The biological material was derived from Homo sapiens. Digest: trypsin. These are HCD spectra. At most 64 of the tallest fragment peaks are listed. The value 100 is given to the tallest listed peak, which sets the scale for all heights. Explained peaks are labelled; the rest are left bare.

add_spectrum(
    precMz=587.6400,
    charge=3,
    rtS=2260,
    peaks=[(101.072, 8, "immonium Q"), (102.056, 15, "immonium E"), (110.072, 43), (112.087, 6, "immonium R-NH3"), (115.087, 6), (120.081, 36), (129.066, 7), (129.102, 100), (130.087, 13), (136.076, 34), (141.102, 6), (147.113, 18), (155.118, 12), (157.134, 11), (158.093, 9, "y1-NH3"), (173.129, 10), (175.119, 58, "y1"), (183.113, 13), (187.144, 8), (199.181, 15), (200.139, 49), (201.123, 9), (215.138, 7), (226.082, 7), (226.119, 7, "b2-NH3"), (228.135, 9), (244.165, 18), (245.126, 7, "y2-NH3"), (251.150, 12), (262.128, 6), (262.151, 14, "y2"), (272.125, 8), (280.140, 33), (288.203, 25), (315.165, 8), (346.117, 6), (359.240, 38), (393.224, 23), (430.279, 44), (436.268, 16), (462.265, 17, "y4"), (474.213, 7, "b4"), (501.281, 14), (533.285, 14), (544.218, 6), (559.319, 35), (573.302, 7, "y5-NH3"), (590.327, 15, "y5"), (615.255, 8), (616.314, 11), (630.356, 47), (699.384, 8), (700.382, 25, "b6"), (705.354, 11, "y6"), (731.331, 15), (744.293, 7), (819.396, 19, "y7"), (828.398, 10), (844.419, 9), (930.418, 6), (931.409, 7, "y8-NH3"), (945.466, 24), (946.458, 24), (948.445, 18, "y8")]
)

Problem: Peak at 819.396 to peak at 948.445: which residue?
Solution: It works out to 129.049, which fits glutamate (E) (residue mass 129.043).

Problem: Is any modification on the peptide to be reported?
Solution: Yes. Modification list: carbamidomethylation on C3.

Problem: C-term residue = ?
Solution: Arginine, symbol R.

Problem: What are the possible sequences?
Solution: KNC(cam)AILIENDQSISR
Confidence: very strong, 99%
Other candidates: none found

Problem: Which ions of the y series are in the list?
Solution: y1, y2, y4, y5, y6, y7 and y8.

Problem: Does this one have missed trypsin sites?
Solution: The count is 1, after K1.